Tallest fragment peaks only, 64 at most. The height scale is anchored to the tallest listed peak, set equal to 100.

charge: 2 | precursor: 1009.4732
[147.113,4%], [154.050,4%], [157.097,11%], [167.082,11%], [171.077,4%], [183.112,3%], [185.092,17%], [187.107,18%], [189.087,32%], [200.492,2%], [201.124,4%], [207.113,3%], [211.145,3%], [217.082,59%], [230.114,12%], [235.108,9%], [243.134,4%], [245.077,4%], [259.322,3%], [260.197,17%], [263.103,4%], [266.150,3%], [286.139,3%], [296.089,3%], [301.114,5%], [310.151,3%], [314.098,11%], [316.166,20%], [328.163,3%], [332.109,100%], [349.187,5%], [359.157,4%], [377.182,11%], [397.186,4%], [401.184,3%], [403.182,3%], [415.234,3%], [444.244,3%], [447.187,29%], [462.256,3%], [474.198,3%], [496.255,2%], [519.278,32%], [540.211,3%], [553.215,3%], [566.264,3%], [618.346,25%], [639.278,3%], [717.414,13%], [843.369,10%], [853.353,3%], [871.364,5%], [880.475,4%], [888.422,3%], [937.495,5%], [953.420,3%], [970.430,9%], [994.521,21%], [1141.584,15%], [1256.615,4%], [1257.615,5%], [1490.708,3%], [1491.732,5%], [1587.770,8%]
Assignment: SEDVPSFDFGGYVVGSDLK [confident, 99%]
Modified residues: none | Molecular formula: C91H132N20O32 | Calculated monoisotopic mass: 2016.9317 Da | Precursor error: +0.1 ppm | Matched intensity: 73% | Bonds covered: 15 of 18 | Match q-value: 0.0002 | Protein match: Nicotinate-nucleotide pyrophosphorylase [carboxylating] (BNA6, P43619) | Protein's organism: Saccharomyces cerevisiae | Measured neutral mass: 2016.932 Da | Peptide ends: one end was not made by the enzyme | Stretches of unproven order: S1-E2, S6-F7, S16-D17
Marked peaks:
[147.113,4%] y1, [154.050,4%] n/a, [157.097,11%] internal VG, [167.082,11%] internal PS-H2O, [171.077,4%] n/a, [183.112,3%] n/a, [185.092,17%] internal PS, [187.107,18%] n/a, [189.087,32%] a2, [200.492,2%] n/a, [201.124,4%] n/a, [207.113,3%] internal SF-CO, [211.145,3%] n/a, [217.082,59%] b2, [230.114,12%] n/a, [235.108,9%] internal SF, [243.134,4%] n/a, [245.077,4%] internal ED, [259.322,3%] n/a, [260.197,17%] y2, [263.103,4%] internal FD, [266.150,3%] n/a, [286.139,3%] n/a, [296.089,3%] n/a, [301.114,5%] n/a, [310.151,3%] n/a, [314.098,11%] b3-H2O, [316.166,20%] n/a, [328.163,3%] n/a, [332.109,100%] b3, [349.187,5%] n/a, [359.157,4%] internal VGSD, [377.182,11%] internal GGYV, [397.186,4%] n/a, [401.184,3%] n/a, [403.182,3%] n/a, [415.234,3%] n/a, [444.244,3%] y4-H2O, [447.187,29%] internal PSFD, [462.256,3%] y4, [474.198,3%] n/a, [496.255,2%] n/a, [519.278,32%] y5, [540.211,3%] n/a, [553.215,3%] n/a, [566.264,3%] n/a, [618.346,25%] y6, [639.278,3%] n/a, [717.414,13%] y7, [843.369,10%] n/a, [853.353,3%] n/a, [871.364,5%] n/a, [880.475,4%] y8, [888.422,3%] n/a, [937.495,5%] y9, [953.420,3%] n/a, [970.430,9%] n/a, [994.521,21%] y10, [1141.584,15%] y11, [1256.615,4%] y12, [1257.615,5%] y12 iso1, [1490.708,3%] y14, [1491.732,5%] n/a, [1587.770,8%] y15

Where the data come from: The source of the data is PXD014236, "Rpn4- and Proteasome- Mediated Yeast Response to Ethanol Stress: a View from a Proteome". Material from Saccharomyces cerevisiae was analysed. The sample: medium: YPD. Digestion was done with trypsin. MS used: Q Exactive HF.